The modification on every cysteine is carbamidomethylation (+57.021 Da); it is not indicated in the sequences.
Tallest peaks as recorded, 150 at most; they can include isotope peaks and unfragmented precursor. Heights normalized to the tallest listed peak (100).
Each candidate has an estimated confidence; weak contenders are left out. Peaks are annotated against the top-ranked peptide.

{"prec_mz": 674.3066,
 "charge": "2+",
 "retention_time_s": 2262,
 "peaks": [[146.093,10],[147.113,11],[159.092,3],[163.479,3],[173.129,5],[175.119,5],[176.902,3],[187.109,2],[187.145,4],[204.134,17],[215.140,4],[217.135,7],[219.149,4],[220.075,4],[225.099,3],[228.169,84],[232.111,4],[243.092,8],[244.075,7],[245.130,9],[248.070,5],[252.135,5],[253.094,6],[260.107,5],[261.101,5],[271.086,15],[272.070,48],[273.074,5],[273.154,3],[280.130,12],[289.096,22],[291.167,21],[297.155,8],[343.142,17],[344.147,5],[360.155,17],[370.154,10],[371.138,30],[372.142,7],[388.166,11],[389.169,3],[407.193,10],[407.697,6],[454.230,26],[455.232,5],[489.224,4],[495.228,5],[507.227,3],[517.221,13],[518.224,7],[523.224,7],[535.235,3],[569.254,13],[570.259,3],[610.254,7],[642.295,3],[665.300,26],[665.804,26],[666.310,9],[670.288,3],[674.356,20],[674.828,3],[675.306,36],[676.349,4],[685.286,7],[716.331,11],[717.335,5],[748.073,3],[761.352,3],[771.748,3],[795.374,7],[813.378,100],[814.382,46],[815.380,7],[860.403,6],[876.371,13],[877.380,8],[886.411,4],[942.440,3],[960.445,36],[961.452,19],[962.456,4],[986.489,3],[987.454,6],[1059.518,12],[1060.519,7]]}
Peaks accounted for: y1+ = 147.113, y2+ = 204.134, y3+ = 291.167, y4+ = 454.230, y5+ = 569.254, y6+ = 716.331, y7+ = 813.378, y7++ = 407.193, y8+ = 960.445, y9+ = 1059.518, b2+ = 289.096, b3+ = 388.166, b4+ = 535.235, y2-NH3+ = 187.109, y3-H2O+ = 273.154, y7-H2O+ = 795.374, y8-H2O+ = 942.440, b2-H2O+ = 271.086, b2-NH3+ = 272.070, b3-H2O+ = 370.154, b3-NH3+ = 371.138, b4-H2O+ = 517.221, b6-H2O+ = 761.352, b7-H2O+ = 876.371, a2+ = 261.101, p-H2O++ = 665.300, int FP-CO = 217.135, int CV-CO = 232.111, int FP = 245.130, int CV = 260.107, int PFD = 360.155, int FPFD = 507.227, int PFDYS = 610.254, b2-NH3+ isotope = 273.074, b3-NH3+ isotope = 372.142, b3+ isotope = 389.169, y7++ isotope = 407.697, y4+ isotope = 455.232, b4-H2O+ isotope = 518.224, y5+ isotope = 570.259, p-H2O++ isotope = 665.804, p-H2O++ 2nd isotope = 666.310, y6+ isotope = 717.335, y7+ isotope = 814.382, y7+ 2nd isotope = 815.380, b7-H2O+ isotope = 877.380, y8+ isotope = 961.452, y8+ 2nd isotope = 962.456, y9+ isotope = 1060.519
Rank 1: QCVFPFDYSGK
How sure: almost certain
Mods: only the fixed ones
Error: +1.6 ppm
Measured neutral mass: 1346.599 Da
Termini: one end was not made by the enzyme

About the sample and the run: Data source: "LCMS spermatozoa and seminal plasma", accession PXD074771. Sampled organism(s): Equus caballus. Sample conditions: material: seminal plasma. Protease used: trypsin. Acquired on Q Exactive HF with HCD.